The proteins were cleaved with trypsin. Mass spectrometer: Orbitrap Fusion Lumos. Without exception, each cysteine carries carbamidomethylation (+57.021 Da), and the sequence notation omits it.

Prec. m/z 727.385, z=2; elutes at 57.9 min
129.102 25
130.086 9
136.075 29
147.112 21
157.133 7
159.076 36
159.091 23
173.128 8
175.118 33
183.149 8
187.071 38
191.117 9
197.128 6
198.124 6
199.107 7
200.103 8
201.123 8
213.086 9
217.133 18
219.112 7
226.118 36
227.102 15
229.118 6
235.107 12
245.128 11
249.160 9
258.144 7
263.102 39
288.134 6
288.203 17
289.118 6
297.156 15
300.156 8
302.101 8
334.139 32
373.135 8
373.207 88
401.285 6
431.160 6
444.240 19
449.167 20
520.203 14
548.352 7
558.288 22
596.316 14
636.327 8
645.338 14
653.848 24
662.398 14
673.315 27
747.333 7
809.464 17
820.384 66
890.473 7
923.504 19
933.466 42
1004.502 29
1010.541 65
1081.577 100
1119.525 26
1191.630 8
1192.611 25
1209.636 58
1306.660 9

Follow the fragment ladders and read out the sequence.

A neutral mass of 1452.755 Da follows from the precursor at m/z 727.385 with charge 2+.

The y series goes from the C-terminus, and its starting value is water plus a proton (19.018):
y1 175.118: +156.100 = R
y2 288.203: +113.085 = L/I
y3 401.285: +113.082 = L/I
y4 548.352: +147.067 = F
y5 662.398: +114.046 = N
y6 809.464: +147.066 = F
y7 923.504: +114.040 = N
y8 1010.541: +87.037 = S
y9 1081.577: +71.036 = A
y10 1209.636: +128.059 = Q
Step from the final y ion to the whole peptide (MH+): 244.13 = a mass that would fit F + P, or L/I + M

Sequence with mass gaps: [244.13]QASNFNFLLR. L stands for leucine or isoleucine, which have the same mass.

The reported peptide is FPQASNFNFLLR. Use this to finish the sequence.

The gap of 244.13 is FP, calculated 244.121.
The peptide's calculated mass is 1452.751 Da.

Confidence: near certain
Interpreted peaks: 1081.577 is y9, 1010.541 is y8, 1209.636 is y10, 175.118 is y1, 1192.611 is y10-NH3, 653.848 is y11 2+, 923.504 is y7, 217.133 is a2, 809.464 is y6, 288.203 is y2, 297.156 is int(PQA), 596.316 is y10-H2O 2+, 645.338 is y11-NH3 2+, 662.398 is y5, 245.128 is b2, 1191.630 is y10-H2O, 548.352 is y4, 401.285 is y3
Looks chimeric with: DAFDALFDNAPEK, 2+, precursor 726.84. Ions: 147.112 is y1, 187.071 is b2, 334.139 is b3, 373.207 is y3, 449.167 is b4, 520.203 is b5, 558.288 is y5, 673.315 is y6, 820.384 is y7, 933.466 is y8, 1004.502 is y9, 1119.525 is y10